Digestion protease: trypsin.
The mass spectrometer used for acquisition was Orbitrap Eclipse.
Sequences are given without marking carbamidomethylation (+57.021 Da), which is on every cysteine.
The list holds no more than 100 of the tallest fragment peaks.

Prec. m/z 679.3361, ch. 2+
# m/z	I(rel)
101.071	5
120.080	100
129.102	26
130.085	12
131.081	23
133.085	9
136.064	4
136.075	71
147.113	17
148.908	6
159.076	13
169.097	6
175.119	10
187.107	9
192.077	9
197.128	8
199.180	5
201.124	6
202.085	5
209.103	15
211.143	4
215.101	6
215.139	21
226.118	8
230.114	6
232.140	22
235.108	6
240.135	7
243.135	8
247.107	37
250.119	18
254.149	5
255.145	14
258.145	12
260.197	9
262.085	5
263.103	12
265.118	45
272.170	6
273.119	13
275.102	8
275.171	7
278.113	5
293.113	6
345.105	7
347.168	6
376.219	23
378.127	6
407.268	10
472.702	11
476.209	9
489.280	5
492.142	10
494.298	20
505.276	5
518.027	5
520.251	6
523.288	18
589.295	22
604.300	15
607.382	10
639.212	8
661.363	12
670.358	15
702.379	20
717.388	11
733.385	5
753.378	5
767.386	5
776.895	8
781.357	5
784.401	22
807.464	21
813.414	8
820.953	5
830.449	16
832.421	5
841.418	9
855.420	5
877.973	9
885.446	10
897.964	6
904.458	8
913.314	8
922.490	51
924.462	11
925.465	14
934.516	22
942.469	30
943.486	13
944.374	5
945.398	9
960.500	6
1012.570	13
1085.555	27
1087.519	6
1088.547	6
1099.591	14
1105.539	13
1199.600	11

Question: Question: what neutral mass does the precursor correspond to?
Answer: Taking the proton mass 1.00728 off the m/z and then multiplying by 2 gives 1356.658 Da.

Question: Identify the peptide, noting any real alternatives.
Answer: {"SANYDEALSFLK": "very high, 99%"}

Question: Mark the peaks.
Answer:
120.08 → F immonium
129.10 → y1-H2O
130.09 → y1-NH3
131.08 → a2
136.08 → Y immonium
147.11 → y1
159.08 → b2
260.20 → y2
273.12 → b3
407.27 → y3
494.30 → y4
607.38 → y5
807.46 → y7
922.49 → y8
1085.56 → y9
1199.60 → y10